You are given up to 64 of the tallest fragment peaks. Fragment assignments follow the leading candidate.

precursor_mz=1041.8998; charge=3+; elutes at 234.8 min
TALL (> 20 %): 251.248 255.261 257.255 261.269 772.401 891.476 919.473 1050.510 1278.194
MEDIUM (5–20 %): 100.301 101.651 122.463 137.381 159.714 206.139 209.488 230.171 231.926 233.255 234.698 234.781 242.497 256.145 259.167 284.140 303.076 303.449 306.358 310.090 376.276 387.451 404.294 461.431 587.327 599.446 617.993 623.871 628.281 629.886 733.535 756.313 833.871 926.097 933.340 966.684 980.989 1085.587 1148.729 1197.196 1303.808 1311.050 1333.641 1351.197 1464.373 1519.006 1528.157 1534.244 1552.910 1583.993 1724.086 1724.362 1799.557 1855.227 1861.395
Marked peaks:
230.171	tag ion
376.276	y1
587.327	b3
733.535	y2
772.401	b5
891.476	a6
919.473	b6
1050.510	b7
1333.641	b9
Best match: (+229.16)-DLEQGFMPWLMDQVTEQLK(+229.16)K(+229.16)
Est. probability: 90%
Alternatives: nothing close
Mods: a TMT 6/10/11-plex tag on the N-terminus, a TMT 6/10/11-plex tag on K19 and a TMT 6/10/11-plex tag on K20
Calculated monoisotopic mass: 3122.6753 Da
Mass error: +0.7 ppm
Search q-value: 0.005
Protein: Radial spoke 3 protein (MGAL_10B012158, A0A8B6HJ18)
Organism: Mytilus galloprovincialis
Precursor neutral mass: 3122.678 Da
Order not fixed by the main ion series: D1-E3, Q4-G5, P8-W9, L10-L18

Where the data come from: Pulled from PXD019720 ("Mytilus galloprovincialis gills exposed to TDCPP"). Sample source (organism): Mytilus galloprovincialis. Digestion enzyme: trypsin. Run on LTQ Orbitrap Elite.